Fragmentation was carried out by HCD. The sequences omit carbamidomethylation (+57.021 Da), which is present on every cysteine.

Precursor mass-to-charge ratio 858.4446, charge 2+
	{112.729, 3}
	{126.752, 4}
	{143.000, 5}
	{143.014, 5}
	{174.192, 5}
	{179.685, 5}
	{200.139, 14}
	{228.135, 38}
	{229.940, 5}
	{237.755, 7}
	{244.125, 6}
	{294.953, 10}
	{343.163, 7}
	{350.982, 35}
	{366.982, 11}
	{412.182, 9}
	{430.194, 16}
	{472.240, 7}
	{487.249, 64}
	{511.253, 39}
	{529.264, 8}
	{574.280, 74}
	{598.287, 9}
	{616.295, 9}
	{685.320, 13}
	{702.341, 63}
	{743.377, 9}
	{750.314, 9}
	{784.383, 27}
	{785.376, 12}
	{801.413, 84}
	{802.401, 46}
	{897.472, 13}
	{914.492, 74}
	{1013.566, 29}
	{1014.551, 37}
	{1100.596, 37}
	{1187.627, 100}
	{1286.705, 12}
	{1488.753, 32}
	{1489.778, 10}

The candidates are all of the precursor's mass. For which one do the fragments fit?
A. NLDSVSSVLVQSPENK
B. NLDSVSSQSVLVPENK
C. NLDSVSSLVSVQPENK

A = NLDSVSSVLVQSPENK. How many b and y ions does each candidate match? 17 for A, 12 for B and 12 for C.

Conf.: 0.99
Ion assignments:
ion	m/z
a2	200.139
b2	228.135
y2-17	244.125
b3	343.163
b4-18	412.182
b4	430.194
y4	487.249
b5-18	511.253
b5	529.264
y5	574.280
b6-18	598.287
b6	616.295
b7-18	685.320
y6	702.341
b8-18	784.383
b8-17	785.376
y7	801.413
b8	802.401
b9-18	897.472
y8	914.492
y9	1013.566
b10	1014.551
y10	1100.596
y11	1187.627
y12	1286.705
y14	1488.753